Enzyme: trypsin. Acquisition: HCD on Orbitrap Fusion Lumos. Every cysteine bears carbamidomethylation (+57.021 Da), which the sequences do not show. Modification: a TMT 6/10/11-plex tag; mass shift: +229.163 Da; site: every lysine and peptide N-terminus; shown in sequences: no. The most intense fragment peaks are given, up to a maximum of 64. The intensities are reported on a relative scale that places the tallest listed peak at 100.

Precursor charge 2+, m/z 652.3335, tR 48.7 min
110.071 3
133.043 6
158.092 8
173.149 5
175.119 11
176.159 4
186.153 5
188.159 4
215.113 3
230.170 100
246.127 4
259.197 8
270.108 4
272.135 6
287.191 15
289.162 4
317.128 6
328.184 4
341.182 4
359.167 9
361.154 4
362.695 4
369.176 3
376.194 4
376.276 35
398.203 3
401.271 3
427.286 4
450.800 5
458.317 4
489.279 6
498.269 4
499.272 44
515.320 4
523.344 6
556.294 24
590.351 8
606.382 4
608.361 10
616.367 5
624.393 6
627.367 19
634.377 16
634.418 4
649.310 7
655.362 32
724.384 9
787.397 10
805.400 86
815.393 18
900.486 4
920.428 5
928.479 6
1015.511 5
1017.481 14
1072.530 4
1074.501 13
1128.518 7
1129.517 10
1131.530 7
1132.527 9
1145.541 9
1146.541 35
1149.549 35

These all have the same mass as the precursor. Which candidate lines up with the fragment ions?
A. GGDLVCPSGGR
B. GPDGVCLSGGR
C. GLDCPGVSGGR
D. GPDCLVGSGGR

B, GPDGVCLSGGR.

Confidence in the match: high, 99%
Ions assigned:
| m/z | ion |
|---|---|
| 133.043 | imm(C(cam)) |
| 158.092 | y1-17 |
| 175.119 | y1 |
| 215.113 | y2-17 |
| 230.170 | intact tag |
| 259.197 | a1 |
| 270.108 | internal PDG |
| 272.135 | y3-17 |
| 287.191 | b1 |
| 289.162 | y3 |
| 317.128 | internal GVC |
| 359.167 | y4-17 |
| 361.154 | internal CLS |
| 369.176 | internal PDGV |
| 376.194 | y4 |
| 489.279 | y5 |
| 499.272 | b3 |
| 556.294 | b4 |
| 627.367 | a5 |
| 649.310 | y6 |
| 655.362 | b5 |
| 787.397 | a6 |
| 805.400 | y8 |
| 815.393 | b6 |
| 900.486 | a7 |
| 920.428 | y9 |
| 928.479 | b7 |
| 1015.511 | b8 |
| 1017.481 | y10 |
| 1072.530 | b9 |